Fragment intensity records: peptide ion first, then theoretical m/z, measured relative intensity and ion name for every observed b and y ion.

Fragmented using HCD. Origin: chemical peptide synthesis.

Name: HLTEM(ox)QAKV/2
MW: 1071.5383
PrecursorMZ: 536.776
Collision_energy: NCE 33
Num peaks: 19
118.086 2 y1
246.181 36 y2
251.150 100 b2
314.642 16 b5^2
317.218 10 y3
352.198 9 b3
378.671 8 b6^2
414.189 4 b7^2
445.277 4 y4
478.237 3 b8^2
481.241 17 b4
592.312 8 y5
628.276 26 b5
721.355 7 y6
756.334 33 b6
822.403 56 y7
827.372 42 b7
935.487 26 y8
955.467 1 b8

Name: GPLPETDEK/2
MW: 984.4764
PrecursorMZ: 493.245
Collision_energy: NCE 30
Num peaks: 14
147.113 2 y1
155.081 62 b2
268.166 12 b3
276.155 7 y2
359.666 10 y6^2
365.218 1 b4
391.182 2 y3
416.208 1 y7^2
464.735 1 y8^2
492.230 8 y4
621.273 4 y5
710.336 1 b7
718.325 100 y6
831.409 12 y7

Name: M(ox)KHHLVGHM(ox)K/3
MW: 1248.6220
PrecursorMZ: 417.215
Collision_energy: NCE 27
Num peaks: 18
147.113 11 y1
275.631 48 b4^2
276.138 33 b2
294.148 69 y2
294.152 69 y5^2
332.173 100 b5^2
350.694 28 y6^2
381.708 41 b6^2
413.197 16 b3
419.224 59 y7^2
431.207 13 y3
478.748 48 b8^2
487.753 56 y8^2
488.229 98 y4
550.255 44 b4
552.266 9 b9^2
587.297 91 y5
700.381 35 y6

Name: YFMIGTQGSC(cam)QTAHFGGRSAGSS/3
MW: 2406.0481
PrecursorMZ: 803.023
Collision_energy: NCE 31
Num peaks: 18
311.139 88 b2
442.180 26 b3
555.264 3 b4
621.295 5 y7
678.317 24 y8
711.813 11 y14^2
755.329 5 y15^2
783.839 32 y16^2
825.385 27 y9
847.869 6 y17^2
898.392 17 y18^2
926.903 100 y19^2
962.444 24 y10
983.445 30 y20^2
1033.481 13 y11
1048.965 24 y21^2
1122.500 4 y22^2
1134.529 5 y12

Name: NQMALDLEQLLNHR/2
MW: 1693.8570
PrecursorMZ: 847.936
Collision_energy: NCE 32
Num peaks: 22
175.119 20 y1
243.109 100 b2
312.178 12 y2
374.149 46 b3
426.221 26 y3
445.186 26 b4
539.305 21 y4
558.270 4 b5
625.846 5 y10^2
652.389 17 y5
661.365 6 y11^2
673.297 8 b6
726.885 6 y12^2
780.448 31 y6
790.914 3 y13^2
909.490 37 y7
1022.574 40 y8
1137.601 63 y9
1250.685 52 y10
1269.651 3 b11
1321.722 49 y11
1452.763 37 y12

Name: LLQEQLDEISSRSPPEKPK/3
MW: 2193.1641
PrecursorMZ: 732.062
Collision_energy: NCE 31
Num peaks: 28
147.113 18 y1
227.175 52 b2
244.166 94 y2
355.234 23 b3
372.261 17 y3
484.277 11 b4
513.291 6 y9^2
556.807 19 y10^2
598.356 6 y5
612.335 4 b5
613.349 18 y11^2
677.870 40 y12^2
695.409 16 y6
735.383 68 y13^2
782.441 13 y7
791.925 69 y14^2
847.441 30 b15^2
855.955 55 y15^2
911.963 23 b16^2
920.476 100 y16^2
976.010 80 b17^2
984.505 88 y17^2
1025.574 4 y9
1041.047 16 y18^2
1112.606 15 y10
1354.733 4 y12
1469.759 7 y13
1582.844 4 y14

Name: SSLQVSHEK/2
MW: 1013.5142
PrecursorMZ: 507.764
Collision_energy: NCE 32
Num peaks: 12
147.113 48 y1
175.071 33 b2
276.155 10 y2
364.190 9 y6^2
413.214 23 y3
416.214 16 b4
420.732 37 y7^2
464.248 8 y8^2
500.246 70 y4
599.315 100 y5
727.373 80 y6
840.457 44 y7

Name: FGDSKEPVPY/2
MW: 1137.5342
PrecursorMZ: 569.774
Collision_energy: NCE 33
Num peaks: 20
182.081 2 y1
205.097 3 b2
268.129 1 b5^2
279.134 100 y2
320.124 3 b3
378.202 1 y3
381.177 3 b7^2
407.156 3 b4
430.711 1 b8^2
475.255 1 y4
479.237 1 b9^2
535.251 5 b5
604.298 1 y5
664.294 14 b6
732.393 1 y6
761.346 4 b7
819.425 1 y7
860.415 19 b8
934.452 1 y8
991.473 1 y9

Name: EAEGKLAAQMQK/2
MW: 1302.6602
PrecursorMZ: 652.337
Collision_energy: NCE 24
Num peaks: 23
147.113 27 y1
201.087 8 b2
275.171 20 y2
330.130 17 b3
406.212 24 y3
487.776 45 y9^2
515.246 19 b5
515.255 19 b10^2
534.270 28 y4
552.298 60 y10^2
587.816 48 y11^2
605.308 44 y5
628.330 42 b6
676.345 84 y6
699.367 25 b7
770.404 16 b8
789.429 100 y7
898.463 20 b9
917.524 6 y8
974.545 44 y9
1029.503 24 b10
1103.588 7 y10
1157.562 21 b11

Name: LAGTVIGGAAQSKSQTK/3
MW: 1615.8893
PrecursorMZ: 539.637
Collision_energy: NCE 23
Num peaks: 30
147.113 1 y1
185.128 19 b2
242.150 3 b3
248.160 1 y2
339.693 1 y6^2
343.198 5 b4
376.219 1 y3
403.722 1 y7^2
439.241 1 y8^2
442.266 5 b5
463.251 1 y4
474.759 1 y9^2
503.270 4 y10^2
531.781 28 y11^2
555.350 2 b6
588.323 44 y12^2
591.346 1 y5
612.372 1 b7
637.857 28 y13^2
678.378 1 y6
688.381 8 y14^2
716.891 100 y15^2
740.430 1 b9
752.410 32 y16^2
806.437 1 y7
877.474 1 y8
948.511 1 y9
1005.532 1 y10
1062.554 2 y11
1175.638 1 y12

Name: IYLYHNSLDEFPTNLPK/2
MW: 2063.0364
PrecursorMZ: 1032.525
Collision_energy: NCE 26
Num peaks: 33
147.113 5 y1
244.166 100 y2
277.155 38 b2
357.250 14 y3
390.239 38 b3
471.293 9 y4
553.302 8 b4
669.393 62 y6
690.361 32 b5
756.378 56 y13^2
797.383 6 b13^2
804.404 31 b6
816.461 25 y7
837.910 42 y14^2
854.404 7 b14^2
891.436 14 b7
894.452 33 y15^2
910.946 16 b15^2
945.504 22 y8
959.473 7 b16^2
975.983 15 y16^2
1004.520 13 b8
1060.531 24 y9
1119.547 27 b9
1173.615 10 y10
1248.589 28 b10
1260.647 29 y11
1374.690 50 y12
1395.658 53 b11
1511.749 38 y13
1674.812 8 y14
1707.801 16 b14
1820.885 31 b15

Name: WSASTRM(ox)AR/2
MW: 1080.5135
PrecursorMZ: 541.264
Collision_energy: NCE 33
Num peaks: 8
175.119 100 y1
246.156 17 y2
274.119 60 b2
404.708 32 y7^2
448.224 31 y8^2
689.337 27 b6
808.409 18 y7
907.409 28 b8

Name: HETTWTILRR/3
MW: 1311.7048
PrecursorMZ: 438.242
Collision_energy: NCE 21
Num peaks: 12
175.119 12 y1
222.656 1 y3^2
267.109 23 b2
279.198 2 y4^2
444.304 7 y3
469.204 2 b4
473.285 5 y7^2
523.809 80 y8^2
569.804 14 b9^2
588.330 100 y9^2
655.283 2 b5
756.331 4 b6

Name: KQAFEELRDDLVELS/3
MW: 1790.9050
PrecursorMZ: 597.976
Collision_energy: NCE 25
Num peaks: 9
106.050 11 y1
219.134 13 y2
348.177 2 y3
616.799 4 b10^2
659.330 1 y11^2
673.341 18 b11^2
722.875 27 b12^2
787.396 100 b13^2
843.938 14 b14^2